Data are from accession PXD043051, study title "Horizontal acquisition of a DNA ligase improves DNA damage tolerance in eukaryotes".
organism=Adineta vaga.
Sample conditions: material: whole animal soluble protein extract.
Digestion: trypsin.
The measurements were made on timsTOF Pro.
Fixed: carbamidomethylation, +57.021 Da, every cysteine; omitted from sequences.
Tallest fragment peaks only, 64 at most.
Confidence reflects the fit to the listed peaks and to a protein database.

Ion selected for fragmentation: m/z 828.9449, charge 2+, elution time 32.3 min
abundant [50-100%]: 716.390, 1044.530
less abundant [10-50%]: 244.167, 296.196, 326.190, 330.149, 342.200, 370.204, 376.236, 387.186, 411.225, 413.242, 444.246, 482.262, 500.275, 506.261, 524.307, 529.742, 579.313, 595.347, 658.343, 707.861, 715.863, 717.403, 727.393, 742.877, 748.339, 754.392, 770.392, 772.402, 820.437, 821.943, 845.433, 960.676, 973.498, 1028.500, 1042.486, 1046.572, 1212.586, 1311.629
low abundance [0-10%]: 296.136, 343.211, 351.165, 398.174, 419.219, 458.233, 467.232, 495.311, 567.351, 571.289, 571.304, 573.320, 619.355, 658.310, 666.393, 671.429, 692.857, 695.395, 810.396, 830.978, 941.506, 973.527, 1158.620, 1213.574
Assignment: ILDASIAQEPIHHGR
Posterior probability: 0.99
PTMs: none
Precursor mass error: +0.5 ppm
Bonds covered: 10 of 14
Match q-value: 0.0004
Measured neutral mass: 1655.875 Da
Order not fixed by the main ion series: P10-I11, H12-R15
Assignments: 342.200 = b3, 387.186 = internal LDAS, 413.242 = b4, 482.262 = b5-H2O, 500.275 = b5, 506.261 = y4, 579.313 = y10++, 595.347 = b6-H2O, 658.343 = y12++, 666.393 = b7-H2O, 715.863 = y13++, 716.390 = y6, 772.402 = y14++, 820.437 = precursor-NH3++, 845.433 = y7, 941.506 = b9, 973.498 = y8, 1044.530 = y9